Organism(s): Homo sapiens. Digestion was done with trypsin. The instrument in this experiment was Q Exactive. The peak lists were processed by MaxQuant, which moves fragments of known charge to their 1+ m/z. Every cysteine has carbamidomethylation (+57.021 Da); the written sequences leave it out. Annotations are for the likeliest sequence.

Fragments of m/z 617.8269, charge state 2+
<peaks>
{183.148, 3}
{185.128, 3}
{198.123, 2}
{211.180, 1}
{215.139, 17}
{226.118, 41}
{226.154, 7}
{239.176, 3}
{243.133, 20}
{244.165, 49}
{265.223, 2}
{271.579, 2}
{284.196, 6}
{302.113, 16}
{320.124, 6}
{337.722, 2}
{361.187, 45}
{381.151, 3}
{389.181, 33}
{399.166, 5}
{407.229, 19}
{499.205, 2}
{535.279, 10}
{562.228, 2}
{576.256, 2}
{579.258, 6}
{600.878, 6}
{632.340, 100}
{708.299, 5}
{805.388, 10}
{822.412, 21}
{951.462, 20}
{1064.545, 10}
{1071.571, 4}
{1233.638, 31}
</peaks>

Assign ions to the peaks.
244.165: y2
407.229: y3
535.279: y5
632.340: y6
822.412: y7
951.462: y8
1064.545: y9
284.196: b3
226.154: y2-H2O
805.388: y7-NH3
185.128: internal-AI
215.139: internal-IE-CO
226.118: internal-PGA
243.133: internal-IE
302.113: internal-EW[Trp->Kynurenin]-H2O
320.124: internal-EW[Trp->Kynurenin]
389.181: internal-PGAY

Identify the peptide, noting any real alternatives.
- VAIEW[Trp->Kynurenin]PGAYPK, probability 90%

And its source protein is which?
Engulfment and cell motility protein 1 (ELMO1, Q92556), residues 10 to 20.

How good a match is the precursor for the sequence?
Since the calculated m/z is 617.8270, the error works out to -0.1 ppm.

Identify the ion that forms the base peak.
m/z 632.340 is labelled y6, which refers to the last 6 residues (PGAYPK), charge 1+.

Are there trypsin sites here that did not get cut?
No missed sites.